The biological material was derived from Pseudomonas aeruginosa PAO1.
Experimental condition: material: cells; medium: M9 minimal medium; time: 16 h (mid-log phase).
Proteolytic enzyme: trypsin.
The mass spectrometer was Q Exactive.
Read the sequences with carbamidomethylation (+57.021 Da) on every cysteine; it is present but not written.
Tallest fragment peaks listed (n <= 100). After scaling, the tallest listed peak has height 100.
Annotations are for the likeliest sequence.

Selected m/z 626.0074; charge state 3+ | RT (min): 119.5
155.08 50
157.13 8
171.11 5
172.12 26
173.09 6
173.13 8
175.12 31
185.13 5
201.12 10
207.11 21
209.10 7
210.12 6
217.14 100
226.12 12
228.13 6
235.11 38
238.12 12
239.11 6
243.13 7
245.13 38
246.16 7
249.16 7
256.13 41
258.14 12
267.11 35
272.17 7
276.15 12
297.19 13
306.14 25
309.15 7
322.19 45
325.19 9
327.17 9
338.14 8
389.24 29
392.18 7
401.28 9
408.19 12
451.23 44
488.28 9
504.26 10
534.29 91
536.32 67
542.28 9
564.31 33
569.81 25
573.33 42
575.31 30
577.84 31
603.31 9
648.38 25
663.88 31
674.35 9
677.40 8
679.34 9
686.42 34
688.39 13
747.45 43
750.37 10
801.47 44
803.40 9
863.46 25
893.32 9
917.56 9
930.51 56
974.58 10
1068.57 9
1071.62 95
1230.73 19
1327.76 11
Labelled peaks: y1 +R (175.12), y2 +P (272.17), y5 +TFK (648.38), y6 +V (747.45), y8 +AV (917.56), y9 +G (974.58), y10 +P (1071.62), y10²⁺ (536.32), y13²⁺ +PGT (663.88), b2 +MI (245.13), b3 +Y (408.19), y11-H2O²⁺ (577.84), a2 (217.14), int APG (226.12), int GAV (228.13), int PGT-H2O (238.12), int PGT (256.13), int YAA (306.14), int PGAV (325.19), int APGT (327.17)
Best match: MIYAAPGTPGAVVTFKPR
How sure: 99%
Also possible: none found
Chemical formula: C87H138N22O22S; Monoisotopic mass: 1875.0077 Da; Error: -3.9 ppm; Matched intensity: 39%; Bonds covered: 10 of 17; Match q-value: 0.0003; Neutral mass: 1875.000 Da; Order taken from the database: M1-I2, P6-T8, A11-V12, T14-K16